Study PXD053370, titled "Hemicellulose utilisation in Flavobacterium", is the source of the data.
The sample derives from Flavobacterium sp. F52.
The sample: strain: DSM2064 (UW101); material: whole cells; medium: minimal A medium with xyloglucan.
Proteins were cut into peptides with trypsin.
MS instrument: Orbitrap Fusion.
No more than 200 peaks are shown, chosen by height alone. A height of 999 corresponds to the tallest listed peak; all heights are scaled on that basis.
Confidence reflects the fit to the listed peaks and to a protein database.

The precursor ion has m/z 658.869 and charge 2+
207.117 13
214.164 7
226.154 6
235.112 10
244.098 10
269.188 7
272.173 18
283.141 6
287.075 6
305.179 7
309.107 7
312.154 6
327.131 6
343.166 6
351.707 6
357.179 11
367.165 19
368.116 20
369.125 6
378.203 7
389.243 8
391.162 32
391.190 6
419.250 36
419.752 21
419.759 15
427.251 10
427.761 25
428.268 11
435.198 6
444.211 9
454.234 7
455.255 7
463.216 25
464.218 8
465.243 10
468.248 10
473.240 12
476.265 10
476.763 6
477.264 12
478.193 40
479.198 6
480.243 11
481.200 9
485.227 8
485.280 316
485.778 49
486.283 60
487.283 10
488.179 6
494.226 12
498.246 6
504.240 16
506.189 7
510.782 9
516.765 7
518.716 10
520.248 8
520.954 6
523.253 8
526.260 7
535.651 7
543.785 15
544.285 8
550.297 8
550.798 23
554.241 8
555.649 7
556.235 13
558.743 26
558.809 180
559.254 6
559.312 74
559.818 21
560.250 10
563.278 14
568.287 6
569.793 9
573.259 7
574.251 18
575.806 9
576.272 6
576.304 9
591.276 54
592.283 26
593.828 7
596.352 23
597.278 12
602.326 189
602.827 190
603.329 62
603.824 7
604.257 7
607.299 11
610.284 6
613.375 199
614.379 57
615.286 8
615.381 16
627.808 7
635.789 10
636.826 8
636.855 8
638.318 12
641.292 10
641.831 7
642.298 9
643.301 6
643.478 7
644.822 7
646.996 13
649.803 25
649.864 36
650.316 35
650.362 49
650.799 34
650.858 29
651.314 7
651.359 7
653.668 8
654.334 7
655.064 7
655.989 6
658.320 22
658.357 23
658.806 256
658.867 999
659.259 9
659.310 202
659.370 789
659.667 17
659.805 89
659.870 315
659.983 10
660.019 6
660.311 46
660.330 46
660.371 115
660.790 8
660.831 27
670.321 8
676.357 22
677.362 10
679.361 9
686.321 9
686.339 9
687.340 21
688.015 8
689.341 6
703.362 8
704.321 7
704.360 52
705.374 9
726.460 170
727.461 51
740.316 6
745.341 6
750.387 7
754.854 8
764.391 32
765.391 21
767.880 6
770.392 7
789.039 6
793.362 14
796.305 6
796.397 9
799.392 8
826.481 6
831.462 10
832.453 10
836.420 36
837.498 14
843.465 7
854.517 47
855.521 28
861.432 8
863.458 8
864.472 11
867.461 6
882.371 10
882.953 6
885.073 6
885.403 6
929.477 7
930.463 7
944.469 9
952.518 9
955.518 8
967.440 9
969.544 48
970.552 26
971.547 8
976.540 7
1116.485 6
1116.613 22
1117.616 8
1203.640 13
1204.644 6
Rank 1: ISFDQIKPNVR, 0.99
PTMs: none
Calculated mass: 1315.7248 Da
Matched intensity: 67%
Observed mass: 1315.723 Da
Stretches of unproven order: P8-R11
Labelled peaks: internal KP 226.154, internal FDQ 391.162, y7-NH3++ 419.250, y7-NH3++ M+1 419.752, y7++ 427.761, b4 463.216, b4 M+1 464.218, y8-H2O++ 476.265, y8-H2O++ M+1 476.763, internal SFDQ 478.193, internal SFDQ M+1 479.198, y4 485.280, y4 M+1 486.283, y4 M+2 487.283, internal FDQI 504.240, y9-NH3++ 550.297, y9++ 558.809, y9++ M+1 559.312, y9++ M+2 559.818, a5 563.278, b5-H2O 573.259, b5-NH3 574.251, b5 591.276, b5 M+1 592.283, y5-NH3 596.352, y10++ 602.326, y10++ M+1 602.827, y10++ M+2 603.329, y5 613.375, y5 M+1 614.379, y5 M+2 615.381, precursor-H2O++ 649.864, precursor-H2O++ M+1 650.362, precursor-H2O++ M+2 650.858, precursor-H2O++ M+3 651.359, precursor++ 658.867, precursor++ M+1 659.370, precursor++ M+2 659.870, b6-NH3 687.340, b6 704.360, y6 726.460, y6 M+1 727.461, b7 832.453, y7-NH3 837.498, y7 854.517, y7 M+1 855.521, y8-NH3 952.518, y8 969.544, y8 M+1 970.552, y8 M+2 971.547, y9 1116.613, y9 M+1 1117.616, y10 1203.640, y10 M+1 1204.644